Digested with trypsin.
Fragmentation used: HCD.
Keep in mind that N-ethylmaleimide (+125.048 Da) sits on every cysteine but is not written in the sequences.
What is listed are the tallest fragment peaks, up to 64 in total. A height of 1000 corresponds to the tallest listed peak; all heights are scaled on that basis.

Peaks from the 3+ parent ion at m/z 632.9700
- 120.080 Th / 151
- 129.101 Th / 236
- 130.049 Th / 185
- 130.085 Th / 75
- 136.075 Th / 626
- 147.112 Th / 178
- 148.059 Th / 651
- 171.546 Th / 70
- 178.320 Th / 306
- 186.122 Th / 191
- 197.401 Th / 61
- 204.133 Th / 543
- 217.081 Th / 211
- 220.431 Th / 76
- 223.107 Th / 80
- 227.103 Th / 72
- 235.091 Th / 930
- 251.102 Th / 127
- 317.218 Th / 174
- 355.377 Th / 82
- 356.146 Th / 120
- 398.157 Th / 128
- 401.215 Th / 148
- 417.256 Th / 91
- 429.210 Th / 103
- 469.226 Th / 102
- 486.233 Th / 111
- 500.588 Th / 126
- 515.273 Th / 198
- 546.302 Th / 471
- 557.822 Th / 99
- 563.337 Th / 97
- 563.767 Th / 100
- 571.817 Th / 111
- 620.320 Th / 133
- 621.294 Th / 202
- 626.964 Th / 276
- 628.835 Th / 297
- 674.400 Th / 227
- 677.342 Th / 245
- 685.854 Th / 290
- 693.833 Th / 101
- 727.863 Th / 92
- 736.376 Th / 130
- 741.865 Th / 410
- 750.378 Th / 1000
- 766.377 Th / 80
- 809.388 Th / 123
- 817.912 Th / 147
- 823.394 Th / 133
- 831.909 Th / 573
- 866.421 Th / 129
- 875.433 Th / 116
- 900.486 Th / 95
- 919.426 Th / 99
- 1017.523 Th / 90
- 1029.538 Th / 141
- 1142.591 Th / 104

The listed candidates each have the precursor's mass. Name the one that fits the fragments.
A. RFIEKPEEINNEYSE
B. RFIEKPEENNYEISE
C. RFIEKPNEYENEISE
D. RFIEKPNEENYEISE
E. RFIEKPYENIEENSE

Selected: A, RFIEKPEEINNEYSE.

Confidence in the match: firm
Matched peaks: imm. F 120.08, y1-H2O 130.05, imm. Y 136.08, y1 148.06, y2-H2O 217.08, int. YS-CO 223.11, int. PE 227.10, y2 235.09, int. YS 251.10, int. PEE 356.15, y3 398.16, b3 417.26, int. PEEI 469.23, b8^2 515.27, b4 546.30, b9^2 571.82, b10-NH3^2 620.32, prec-H2O^3 626.96, b10^2 628.84, b5 674.40, b11-NH3^2 677.34, b11^2 685.85, b12-NH3^2 741.87, b12^2 750.38, b13-NH3^2 823.39, b13^2 831.91, b14-H2O^2 866.42, b14^2 875.43, b7 900.49, b8 1029.54